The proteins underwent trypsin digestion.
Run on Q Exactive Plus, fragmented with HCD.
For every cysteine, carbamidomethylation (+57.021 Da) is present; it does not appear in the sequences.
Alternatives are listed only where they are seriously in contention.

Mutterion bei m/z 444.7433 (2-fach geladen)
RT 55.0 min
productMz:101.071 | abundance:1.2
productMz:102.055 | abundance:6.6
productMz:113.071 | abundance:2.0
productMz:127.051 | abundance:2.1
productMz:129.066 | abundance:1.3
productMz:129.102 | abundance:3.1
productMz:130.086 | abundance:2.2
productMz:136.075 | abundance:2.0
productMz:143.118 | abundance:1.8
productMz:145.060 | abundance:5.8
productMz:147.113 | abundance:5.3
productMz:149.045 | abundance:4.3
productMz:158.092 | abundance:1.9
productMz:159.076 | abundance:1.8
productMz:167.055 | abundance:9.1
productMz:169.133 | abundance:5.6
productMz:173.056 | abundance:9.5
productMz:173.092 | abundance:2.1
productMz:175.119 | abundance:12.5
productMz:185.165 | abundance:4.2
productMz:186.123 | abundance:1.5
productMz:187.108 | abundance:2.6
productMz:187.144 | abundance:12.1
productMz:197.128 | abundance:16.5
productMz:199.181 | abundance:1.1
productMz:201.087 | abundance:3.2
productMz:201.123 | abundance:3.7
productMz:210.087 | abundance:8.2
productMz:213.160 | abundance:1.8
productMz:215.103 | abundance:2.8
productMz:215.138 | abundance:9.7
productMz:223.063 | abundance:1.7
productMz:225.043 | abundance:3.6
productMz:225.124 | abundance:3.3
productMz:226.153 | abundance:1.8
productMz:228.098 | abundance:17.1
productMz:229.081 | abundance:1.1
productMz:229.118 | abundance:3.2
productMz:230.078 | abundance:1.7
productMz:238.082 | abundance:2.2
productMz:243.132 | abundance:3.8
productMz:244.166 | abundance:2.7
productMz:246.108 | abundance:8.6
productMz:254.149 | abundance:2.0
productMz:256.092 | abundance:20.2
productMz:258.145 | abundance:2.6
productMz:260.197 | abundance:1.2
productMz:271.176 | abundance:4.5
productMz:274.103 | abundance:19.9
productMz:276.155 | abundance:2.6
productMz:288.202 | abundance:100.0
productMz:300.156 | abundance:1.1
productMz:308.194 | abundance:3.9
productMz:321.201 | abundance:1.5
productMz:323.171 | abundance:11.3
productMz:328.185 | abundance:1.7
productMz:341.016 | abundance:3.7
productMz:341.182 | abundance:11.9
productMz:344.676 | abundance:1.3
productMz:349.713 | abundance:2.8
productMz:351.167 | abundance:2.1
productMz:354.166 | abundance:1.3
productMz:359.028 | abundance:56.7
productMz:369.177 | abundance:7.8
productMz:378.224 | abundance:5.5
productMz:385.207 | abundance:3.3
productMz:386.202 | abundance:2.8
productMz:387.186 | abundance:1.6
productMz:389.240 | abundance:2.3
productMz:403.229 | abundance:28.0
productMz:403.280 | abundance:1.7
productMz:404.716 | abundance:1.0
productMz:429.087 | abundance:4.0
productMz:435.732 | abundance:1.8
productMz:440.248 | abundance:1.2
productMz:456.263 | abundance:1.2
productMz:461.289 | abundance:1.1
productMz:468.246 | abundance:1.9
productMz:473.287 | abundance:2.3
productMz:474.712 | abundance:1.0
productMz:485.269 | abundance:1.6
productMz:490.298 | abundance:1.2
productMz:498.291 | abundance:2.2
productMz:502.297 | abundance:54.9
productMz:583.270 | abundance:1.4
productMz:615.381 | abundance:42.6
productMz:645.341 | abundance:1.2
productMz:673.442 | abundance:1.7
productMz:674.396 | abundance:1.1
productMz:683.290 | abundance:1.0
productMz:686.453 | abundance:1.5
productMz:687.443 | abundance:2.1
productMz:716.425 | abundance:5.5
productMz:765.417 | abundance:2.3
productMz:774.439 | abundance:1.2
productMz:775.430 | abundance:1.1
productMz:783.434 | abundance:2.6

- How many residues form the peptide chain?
  Peptide length = 8 residues.

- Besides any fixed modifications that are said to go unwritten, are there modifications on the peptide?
  No modification to report.

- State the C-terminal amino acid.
  Arginine (R)

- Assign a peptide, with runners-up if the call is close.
  * DGTLVDLR, 99%

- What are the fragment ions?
  288.202 is y2, 502.297 is y4, 615.381 is y5, 403.229 is y3, 256.092 is b3-H2O, 274.103 is b3, 197.128 is int. TL-H2O, 175.119 is y1, 187.144 is int. TL-CO, 215.138 is int. TL, 173.056 is b2, 246.108 is a3, 369.177 is b4-H2O, 145.060 is a2, 716.425 is y6, 378.224 is y7-H2O^2, 271.176 is y2-NH3, 185.165 is int. LV-CO, 308.194 is y5^2, 201.123 is int. DL-CO, 229.118 is int. DL, 215.103 is int. VD, 349.713 is y6-H2O^2, 386.202 is y3-NH3, 187.108 is int. VD-CO, 158.092 is y1-NH3, 468.246 is b5-H2O, 159.076 is int. GT, 435.732 is p-H2O^2, 213.160 is int. LV, 328.185 is int. LVD, 485.269 is y4-NH3, 387.186 is b4, 583.270 is b6-H2O

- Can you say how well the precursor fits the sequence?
  The mass error is +0.9 ppm, as the calculated m/z is 444.7429.

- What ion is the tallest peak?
  mz=288.202; ion=y2; description=the last 2 residues (LR), charge 1+